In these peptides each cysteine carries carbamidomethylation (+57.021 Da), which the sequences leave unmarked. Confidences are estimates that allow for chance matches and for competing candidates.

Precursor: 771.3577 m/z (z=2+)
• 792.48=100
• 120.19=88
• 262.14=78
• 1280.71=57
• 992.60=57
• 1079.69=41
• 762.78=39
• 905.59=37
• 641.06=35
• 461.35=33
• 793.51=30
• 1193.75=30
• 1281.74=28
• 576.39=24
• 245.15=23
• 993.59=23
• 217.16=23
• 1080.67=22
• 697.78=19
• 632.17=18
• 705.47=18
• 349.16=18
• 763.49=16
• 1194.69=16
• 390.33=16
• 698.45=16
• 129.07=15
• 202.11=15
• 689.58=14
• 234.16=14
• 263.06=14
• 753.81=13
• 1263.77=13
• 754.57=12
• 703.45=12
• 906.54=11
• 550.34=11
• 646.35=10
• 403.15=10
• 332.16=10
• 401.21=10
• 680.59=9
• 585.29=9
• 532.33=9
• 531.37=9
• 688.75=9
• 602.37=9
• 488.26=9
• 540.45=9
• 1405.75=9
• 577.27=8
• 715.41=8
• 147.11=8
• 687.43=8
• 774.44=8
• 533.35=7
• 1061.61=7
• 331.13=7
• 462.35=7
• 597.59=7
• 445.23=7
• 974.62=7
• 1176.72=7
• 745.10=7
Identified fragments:
m/z 147.11: y(1)
m/z 390.33: y(3)
m/z 461.35: y(4)
m/z 576.39: y(5)
m/z 705.47: y(6)
m/z 792.48: y(7)
m/z 905.59: y(8)
m/z 992.60: y(9)
m/z 1079.69: y(10)
m/z 540.45: y(10)^2
m/z 1193.75: y(11)
m/z 597.59: y(11)^2
m/z 1280.71: y(12)
m/z 349.16: b(3)
m/z 550.34: b(5)
m/z 687.43: y(6)-H2O
m/z 774.44: y(7)-H2O
m/z 974.62: y(9)-H2O
m/z 1061.61: y(10)-H2O
m/z 531.37: y(10)-H2O^2
m/z 1176.72: y(11)-NH3
m/z 245.15: b(2)-NH3
m/z 331.13: b(3)-H2O
m/z 332.16: b(3)-NH3
m/z 445.23: b(4)-H2O
m/z 532.33: b(5)-H2O
m/z 234.16: a(2)
m/z 262.14: b(2) or y(2)
m/z 641.06: y(12)^2 or b(12)^2
m/z 1263.77: y(12)-NH3 or b(12)-NH3
m/z 762.78: parent-H2O^2
m/z 462.35: y(4) 13C
m/z 577.27: y(5) 13C
m/z 793.51: y(7) 13C
m/z 906.54: y(8) 13C
m/z 993.59: y(9) 13C
m/z 1080.67: y(10) 13C
m/z 1194.69: y(11) 13C
m/z 1281.74: y(12) 13C
Best match: FNSNSSISEDAKDK
Certainty: 99%
Formula: C63H100N18O27
Theoretical neutral mass: 1540.7005 Da
Precursor error: +0.2 ppm
Backbone bonds with an ion: 11 of 13
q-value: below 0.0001
Protein match: Eukaryotic porin, putative (TGME49_218280, A0A125YIH2)
Protein's organism: Toxoplasma gondii

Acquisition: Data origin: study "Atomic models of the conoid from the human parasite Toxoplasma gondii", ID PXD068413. Taxonomy: Toxoplasma gondii. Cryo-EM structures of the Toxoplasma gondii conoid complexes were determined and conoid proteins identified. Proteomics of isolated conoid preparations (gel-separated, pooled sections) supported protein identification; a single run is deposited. Cleaved with trypsin. The data come from Orbitrap Eclipse. The fragment scans are low resolution (about ±0.5 m/z).